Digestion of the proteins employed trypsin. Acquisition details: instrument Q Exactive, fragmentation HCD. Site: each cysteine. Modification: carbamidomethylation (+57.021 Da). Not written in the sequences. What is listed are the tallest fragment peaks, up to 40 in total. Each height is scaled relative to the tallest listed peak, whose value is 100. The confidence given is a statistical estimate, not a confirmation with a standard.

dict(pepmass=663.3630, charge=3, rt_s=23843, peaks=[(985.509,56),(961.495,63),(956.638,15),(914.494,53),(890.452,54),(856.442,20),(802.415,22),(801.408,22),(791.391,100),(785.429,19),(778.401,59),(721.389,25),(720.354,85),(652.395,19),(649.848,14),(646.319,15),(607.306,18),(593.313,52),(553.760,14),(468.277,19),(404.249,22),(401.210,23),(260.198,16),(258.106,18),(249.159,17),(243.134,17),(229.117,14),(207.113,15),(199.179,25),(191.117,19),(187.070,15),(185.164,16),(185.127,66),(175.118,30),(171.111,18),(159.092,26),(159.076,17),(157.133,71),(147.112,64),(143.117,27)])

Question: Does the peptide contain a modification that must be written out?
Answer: No, nothing to report.

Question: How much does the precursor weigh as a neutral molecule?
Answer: The m/z less the proton mass (1.00728), all multiplied by 3, is 1987.067 Da.

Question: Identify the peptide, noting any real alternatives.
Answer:
1. IAFDPTGVLLAVASNDGSIK, probability 99%

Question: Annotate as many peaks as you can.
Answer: int. AV-CO (143.117), y1 (147.112), a2 (157.133), int. TG (159.076), int. AV (171.111), b2 (185.127), y2 (260.198), y4 (404.249), int. PTGVL (468.277), y7 (720.354), y8 (791.391), b8 (801.408), b8 13C (802.415), y9 (890.452), b9 (914.494), y10 (961.495)